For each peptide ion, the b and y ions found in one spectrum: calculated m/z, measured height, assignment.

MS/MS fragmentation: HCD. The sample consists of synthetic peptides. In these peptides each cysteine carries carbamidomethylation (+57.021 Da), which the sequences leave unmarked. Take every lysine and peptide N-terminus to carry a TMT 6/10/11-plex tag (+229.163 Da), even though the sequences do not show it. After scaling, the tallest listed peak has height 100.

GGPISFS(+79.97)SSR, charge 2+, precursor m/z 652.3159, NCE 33
175.12   100% "y1"
554.35   85% "b4"
641.38   76% "b5"
349.18   66% "y3"
344.21   42% "b2"
287.19   32% "b1"
262.15   16% "y2"
788.45   14% "b6"
441.27   8% "b3"

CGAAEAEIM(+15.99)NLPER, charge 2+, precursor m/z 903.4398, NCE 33
175.12   100% "y1"
390.20   100% "b1"
918.42   100% "b7"
401.21   75% "y3"
518.26   75% "b3"
718.34   75% "b5"
589.30   50% "b4"
789.38   50% "b6"
1031.50   50% "b8"
447.22   25% "b2"
514.30   25% "y4"

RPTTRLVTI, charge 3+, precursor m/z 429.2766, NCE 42
132.10   100% "y1"
193.64   71% "b1 2+"
233.15   71% "y2"
351.73   59% "y6 2+"
421.26   47% "b5 2+"
343.21   29% "b4 2+"
900.55   29% "y8"
386.27   24% "b1"
702.45   24% "y6"
477.81   18% "b6 2+"
685.42   18% "b4"
527.34   12% "b7 2+"
601.40   6% "y5"
803.50   6% "y7"

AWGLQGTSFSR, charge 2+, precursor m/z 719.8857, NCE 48
544.31   100% "b3"
301.21   98% "b1"
175.12   82% "y1"
657.39   39% "b4"
487.29   31% "b2"
262.15   14% "y2"
785.45   13% "b5"
496.25   10% "y4"
409.22   9% "y3"
654.32   9% "y6"
952.48   9% "y9"
842.47   8% "b6"
782.38   6% "y7"
1138.56   6% "y10"
597.30   5% "y5"
943.52   4% "b7"

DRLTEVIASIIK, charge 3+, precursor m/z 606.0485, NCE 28
489.36   100% "y2"
607.85   75% "b9 2+"
564.33   74% "b8 2+"
528.82   71% "b7 2+"
376.28   55% "y1"
689.48   54% "y4"
760.51   45% "y5"
664.39   36% "b10 2+"
472.27   34% "b6 2+"
422.74   21% "b5 2+"
602.44   20% "y3"
720.93   17% "b11 2+"
943.54   12% "b6"
873.60   11% "y6"
1056.63   11% "b7"
1214.69   11% "b9"
1127.66   9% "b8"
844.47   5% "b5"
972.67   5% "y7"
345.24   4% "y4 2+"
1327.78   4% "b10"
301.73   3% "y3 2+"
736.47   3% "y11 2+"
245.18   2% "y2 2+"
251.15   2% "b2 2+"
307.69   2% "b3 2+"